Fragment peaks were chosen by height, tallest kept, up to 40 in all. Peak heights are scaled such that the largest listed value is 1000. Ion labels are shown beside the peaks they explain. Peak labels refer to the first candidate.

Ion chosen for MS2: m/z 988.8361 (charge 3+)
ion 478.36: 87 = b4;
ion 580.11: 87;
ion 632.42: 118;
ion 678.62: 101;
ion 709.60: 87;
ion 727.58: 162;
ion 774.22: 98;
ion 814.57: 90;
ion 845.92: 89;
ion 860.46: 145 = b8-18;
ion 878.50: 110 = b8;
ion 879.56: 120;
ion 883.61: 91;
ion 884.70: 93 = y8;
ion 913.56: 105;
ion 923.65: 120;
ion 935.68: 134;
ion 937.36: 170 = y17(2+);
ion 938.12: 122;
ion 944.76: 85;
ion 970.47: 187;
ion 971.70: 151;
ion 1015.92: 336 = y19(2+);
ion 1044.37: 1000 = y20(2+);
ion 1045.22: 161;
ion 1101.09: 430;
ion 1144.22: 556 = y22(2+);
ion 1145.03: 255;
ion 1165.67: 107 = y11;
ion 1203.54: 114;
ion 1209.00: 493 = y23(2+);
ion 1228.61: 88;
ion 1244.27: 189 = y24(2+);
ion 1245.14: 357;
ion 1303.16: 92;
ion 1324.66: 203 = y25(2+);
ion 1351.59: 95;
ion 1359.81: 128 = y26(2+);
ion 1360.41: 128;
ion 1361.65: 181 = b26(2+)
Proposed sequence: VFAC(cam)AESLGGVESLIEHPAIMTHASIPK (good, 90%)
Mods: carbamidomethylation on C4
Backbone bonds with an ion: 11 of 27
Protein match: Cys/Met metabolism PLP-dependent enzyme (MXAN_2035, Q1DAQ9)
Location: 317-344
Species: Myxococcus xanthus
Measured neutral mass: 2963.486 Da
Residues whose order the peaks leave open: V1-F2, S7-L8, G10-V11, E12-H17, P18-I20, M21-I26, P27-K28

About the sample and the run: Sample species: Myxococcus xanthus DK 1622. Colony cells at interaction zone scraped from CTT agar, sonicated in PBS, reduced/alkylated, filter desalted, trypsin in-solution digest, ZipTip C18; nano-LC C18 (Reprosil) 120 min gradient, LTQ Orbitrap Velos Pro, DDA top10 CID. Proteins were subjected to digestion with trypsin. Fragment spectra were generated by CID and measured on LTQ Orbitrap Velos. The fragment scans are low resolution (about ±0.5 m/z).